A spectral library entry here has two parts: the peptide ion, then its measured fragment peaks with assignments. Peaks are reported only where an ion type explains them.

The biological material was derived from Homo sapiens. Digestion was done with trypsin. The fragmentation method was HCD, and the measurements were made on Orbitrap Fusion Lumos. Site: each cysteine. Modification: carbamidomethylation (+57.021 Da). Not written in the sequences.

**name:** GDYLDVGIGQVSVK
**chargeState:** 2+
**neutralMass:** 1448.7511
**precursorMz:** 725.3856
	m/z = 129.103 | height = 216 | assignment = y_1-H2O
	m/z = 130.087 | height = 111 | assignment = y_1-NH3
	m/z = 136.076 | height = 1000 | assignment = Y immonium
	m/z = 147.113 | height = 212 | assignment = y_1
	m/z = 333.218 | height = 130 | assignment = y_3
	m/z = 336.120 | height = 228 | assignment = b_3
	m/z = 392.184 | height = 120 | assignment = DYL internal
	m/z = 432.287 | height = 88 | assignment = y_4
	m/z = 617.367 | height = 191 | assignment = y_6
	m/z = 730.450 | height = 72 | assignment = y_7
	m/z = 787.471 | height = 365 | assignment = y_8
	m/z = 886.544 | height = 138 | assignment = y_9
	m/z = 1001.569 | height = 235 | assignment = y_10
Confidence: 0.99

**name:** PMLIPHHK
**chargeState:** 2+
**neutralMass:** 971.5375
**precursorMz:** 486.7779
	m/z = 110.072 | height = 361 | assignment = H immonium
	m/z = 129.103 | height = 95 | assignment = y_1-H2O
	m/z = 130.087 | height = 50 | assignment = y_1-NH3
	m/z = 147.114 | height = 78 | assignment = y_1
	m/z = 199.182 | height = 45 | assignment = LI-CO internal
	m/z = 201.106 | height = 862 | assignment = a_2
	m/z = 207.125 | height = 96 | assignment = PH-CO internal
	m/z = 217.138 | height = 44 | assignment = ML-CO internal
	m/z = 227.177 | height = 22 | assignment = LI internal
	m/z = 229.101 | height = 827 | assignment = b_2
	m/z = 235.120 | height = 338 | assignment = PH internal
	m/z = 245.133 | height = 68 | assignment = ML internal
	m/z = 247.132 | height = 18 | assignment = HH-CO internal
	m/z = 266.162 | height = 270 | assignment = y_2-H2O
	m/z = 275.127 | height = 91 | assignment = HH internal
	m/z = 284.173 | height = 600 | assignment = y_2
	m/z = 342.186 | height = 498 | assignment = b_3
	m/z = 348.203 | height = 37 | assignment = IPH internal
	m/z = 372.179 | height = 218 | assignment = PHH internal
	m/z = 403.222 | height = 31 | assignment = y_3-H2O
	m/z = 421.233 | height = 198 | assignment = y_3
	m/z = 427.275 | height = 71 | assignment = a_4
	m/z = 455.270 | height = 51 | assignment = b_4
	m/z = 461.288 | height = 33 | assignment = LIPH internal
	m/z = 500.275 | height = 135 | assignment = y_4-H2O
	m/z = 518.285 | height = 1000 | assignment = y_4
	m/z = 552.325 | height = 16 | assignment = b_5
	m/z = 631.370 | height = 137 | assignment = y_5
	m/z = 661.389 | height = 25 | assignment = a_6
	m/z = 689.385 | height = 49 | assignment = b_6
	m/z = 744.454 | height = 243 | assignment = y_6
	m/z = 875.494 | height = 263 | assignment = y_7
Confidence: 0.99